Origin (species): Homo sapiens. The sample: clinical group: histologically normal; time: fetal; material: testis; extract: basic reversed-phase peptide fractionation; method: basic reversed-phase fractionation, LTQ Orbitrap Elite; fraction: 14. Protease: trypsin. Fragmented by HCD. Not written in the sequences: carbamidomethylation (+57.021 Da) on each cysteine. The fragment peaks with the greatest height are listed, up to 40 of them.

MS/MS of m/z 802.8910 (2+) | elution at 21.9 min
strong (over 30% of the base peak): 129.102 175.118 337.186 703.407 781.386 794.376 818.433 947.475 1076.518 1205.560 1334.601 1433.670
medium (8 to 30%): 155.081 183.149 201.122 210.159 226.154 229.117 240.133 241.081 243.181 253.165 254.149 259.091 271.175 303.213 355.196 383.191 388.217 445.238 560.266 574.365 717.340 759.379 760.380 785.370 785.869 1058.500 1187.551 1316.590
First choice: [Carbamyl]-KVEEEEDESALKR
Confidence: very strong
Modifications: carbamylation on the N-terminus | Molecular formula: C65H109N19O28 | Calculated mass: 1603.7689 Da | Error: -0.9 ppm | Bond coverage: 10 of 12 | From protein: DNA replication licensing factor MCM6 (MCM6, Q14566) | Taxon: Homo sapiens
Fragment annotation: 175.118 y1 | 201.122 int. VE-CO | 229.117 int. VE | 241.081 int. EE-H2O | 243.181 a2 | 253.165 b2-H2O | 254.149 b2-NH3 | 259.091 int. EE | 271.175 b2 | 303.213 y2 | 383.191 b3-NH3 | 574.365 y5 | 703.407 y6 | 717.340 y12++ | 794.376 precursor-NH3++ | 818.433 y7 | 947.475 y8 | 1058.500 y9-H2O | 1076.518 y9 | 1187.551 y10-H2O | 1205.560 y10 | 1316.590 y11-H2O | 1334.601 y11 | 1433.670 y12